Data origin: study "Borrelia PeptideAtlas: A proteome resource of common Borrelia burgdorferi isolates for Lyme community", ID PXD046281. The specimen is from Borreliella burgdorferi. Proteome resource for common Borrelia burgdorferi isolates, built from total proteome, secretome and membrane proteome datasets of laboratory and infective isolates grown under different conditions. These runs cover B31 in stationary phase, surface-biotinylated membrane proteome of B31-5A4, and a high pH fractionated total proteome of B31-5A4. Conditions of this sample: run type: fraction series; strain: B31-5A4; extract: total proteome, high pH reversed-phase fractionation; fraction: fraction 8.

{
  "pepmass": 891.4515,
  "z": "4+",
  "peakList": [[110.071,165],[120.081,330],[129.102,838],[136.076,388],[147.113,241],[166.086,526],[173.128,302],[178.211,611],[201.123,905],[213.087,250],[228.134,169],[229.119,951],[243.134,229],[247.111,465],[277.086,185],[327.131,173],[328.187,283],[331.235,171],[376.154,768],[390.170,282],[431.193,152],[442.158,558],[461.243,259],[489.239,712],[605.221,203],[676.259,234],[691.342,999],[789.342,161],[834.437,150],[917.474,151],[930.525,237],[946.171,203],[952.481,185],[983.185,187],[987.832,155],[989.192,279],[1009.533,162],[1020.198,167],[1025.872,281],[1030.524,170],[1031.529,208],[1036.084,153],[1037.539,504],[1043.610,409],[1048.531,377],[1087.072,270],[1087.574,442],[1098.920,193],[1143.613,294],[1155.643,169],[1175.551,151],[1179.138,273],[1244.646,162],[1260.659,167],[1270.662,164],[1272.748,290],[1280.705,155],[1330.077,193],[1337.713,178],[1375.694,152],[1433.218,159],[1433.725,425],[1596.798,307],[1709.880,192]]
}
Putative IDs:
  VM(+15.99)ELIPDNDYALVGIGHLYYDFKEYKEALK 0.99
Calculated mass: 3561.7742 Da
Precursor mass error: +0.8 ppm
Order taken from the database: V1-M2, P6-D9, G14-I15, G16-H17, F22-E27, A28-L29
Ion assignments:
147.113 y1
331.235 y3
1155.643 y9
1270.662 y10
1433.725 y11
1596.798 y12
1709.880 y13
952.481 y15++
1037.539 y17++
1087.072 y18++
1143.613 y19++
1179.138 y20++
1260.659 y21++
987.832 y25+++
247.111 b2
376.154 b3
489.239 b4
129.102 y1-H2O
461.243 a4
228.134 int(GIG)
327.131 int(PDN)
390.170 int(M(+15.99)EL)
442.158 int(YYD)
605.221 int(PDNDY)
676.259 int(PDNDYA)
110.071 immonium H
120.081 immonium F
136.076 immonium Y
1087.574 y18++ 13C